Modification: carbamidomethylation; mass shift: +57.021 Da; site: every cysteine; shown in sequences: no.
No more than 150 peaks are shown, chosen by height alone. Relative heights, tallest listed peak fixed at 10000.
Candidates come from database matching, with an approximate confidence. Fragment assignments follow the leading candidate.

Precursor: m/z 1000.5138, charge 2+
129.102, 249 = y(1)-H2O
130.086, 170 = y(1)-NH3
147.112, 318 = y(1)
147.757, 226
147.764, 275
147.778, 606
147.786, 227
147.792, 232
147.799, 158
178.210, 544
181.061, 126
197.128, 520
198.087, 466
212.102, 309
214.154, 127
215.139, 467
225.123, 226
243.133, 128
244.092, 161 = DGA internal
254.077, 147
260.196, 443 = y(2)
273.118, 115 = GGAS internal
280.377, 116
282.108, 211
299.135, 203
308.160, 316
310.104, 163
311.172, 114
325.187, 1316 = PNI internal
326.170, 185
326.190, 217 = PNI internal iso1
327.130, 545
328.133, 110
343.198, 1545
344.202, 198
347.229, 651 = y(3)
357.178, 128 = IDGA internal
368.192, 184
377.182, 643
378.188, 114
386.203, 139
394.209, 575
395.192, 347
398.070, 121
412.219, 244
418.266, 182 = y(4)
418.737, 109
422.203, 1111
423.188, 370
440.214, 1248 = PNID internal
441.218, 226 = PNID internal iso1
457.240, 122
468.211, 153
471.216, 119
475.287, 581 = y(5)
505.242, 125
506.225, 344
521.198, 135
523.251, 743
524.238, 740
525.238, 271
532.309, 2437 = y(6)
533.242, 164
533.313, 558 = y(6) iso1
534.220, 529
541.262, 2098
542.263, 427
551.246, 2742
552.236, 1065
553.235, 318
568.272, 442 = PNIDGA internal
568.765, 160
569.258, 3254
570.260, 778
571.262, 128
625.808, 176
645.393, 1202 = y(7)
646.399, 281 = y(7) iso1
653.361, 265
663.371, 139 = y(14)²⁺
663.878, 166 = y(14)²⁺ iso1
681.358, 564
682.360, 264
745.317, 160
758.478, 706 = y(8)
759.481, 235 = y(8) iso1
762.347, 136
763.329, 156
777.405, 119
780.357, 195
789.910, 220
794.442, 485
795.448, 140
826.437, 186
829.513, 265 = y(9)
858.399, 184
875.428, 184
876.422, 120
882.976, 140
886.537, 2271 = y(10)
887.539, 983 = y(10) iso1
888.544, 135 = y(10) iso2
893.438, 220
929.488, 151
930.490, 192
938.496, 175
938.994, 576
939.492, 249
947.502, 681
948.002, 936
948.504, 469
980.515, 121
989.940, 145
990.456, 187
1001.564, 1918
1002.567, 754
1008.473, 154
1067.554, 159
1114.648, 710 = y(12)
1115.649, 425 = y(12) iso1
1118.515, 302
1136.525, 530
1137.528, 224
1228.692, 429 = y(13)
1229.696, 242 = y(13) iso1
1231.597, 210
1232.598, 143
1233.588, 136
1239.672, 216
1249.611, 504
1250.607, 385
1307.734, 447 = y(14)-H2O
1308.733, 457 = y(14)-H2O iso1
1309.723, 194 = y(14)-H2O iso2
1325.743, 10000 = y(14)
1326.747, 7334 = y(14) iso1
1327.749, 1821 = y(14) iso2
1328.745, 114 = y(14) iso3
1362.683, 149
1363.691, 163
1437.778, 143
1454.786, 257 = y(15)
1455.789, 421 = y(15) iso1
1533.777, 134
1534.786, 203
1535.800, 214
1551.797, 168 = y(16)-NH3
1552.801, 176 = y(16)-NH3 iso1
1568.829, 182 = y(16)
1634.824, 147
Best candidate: (+42.01)-ELM(+15.99)NEPNIDGALIGGASLK - 90%
Chemical formula: C85H142N22O31S
Cleavages seen: 15 of 18
Order not shown by the fragments: E1-M3, I8-D9

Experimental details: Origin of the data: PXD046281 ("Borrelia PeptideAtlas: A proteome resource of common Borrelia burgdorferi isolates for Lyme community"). Material from Borreliella burgdorferi was analysed. Recorded for this sample: run type: fraction series; strain: B31-5A4; extract: total proteome, high pH reversed-phase fractionation; fraction: fraction 1.